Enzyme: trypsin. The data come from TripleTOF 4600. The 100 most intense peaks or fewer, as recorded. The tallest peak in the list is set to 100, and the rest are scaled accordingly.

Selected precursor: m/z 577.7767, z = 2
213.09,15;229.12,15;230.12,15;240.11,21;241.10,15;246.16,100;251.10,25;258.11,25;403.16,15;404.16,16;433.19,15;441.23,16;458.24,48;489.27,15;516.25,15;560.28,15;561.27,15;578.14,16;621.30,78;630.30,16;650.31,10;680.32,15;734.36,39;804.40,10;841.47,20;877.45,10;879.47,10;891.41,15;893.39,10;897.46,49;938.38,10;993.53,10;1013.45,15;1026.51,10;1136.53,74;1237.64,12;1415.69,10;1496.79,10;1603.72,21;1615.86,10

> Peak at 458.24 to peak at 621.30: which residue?
The gap is 163.06, which matches tyrosine (Y), residue mass 163.06.

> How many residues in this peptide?
9 residues.

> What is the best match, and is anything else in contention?
QEYIYPDAR
Confidence: 99%

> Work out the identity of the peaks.
* 246.16 = y2
* 621.30 = y5
* 897.46 = y7
* 458.24 = y4
* 258.11 = b2
* 403.16 = b3-H2O
* 516.25 = b4-H2O
* 1026.51 = y8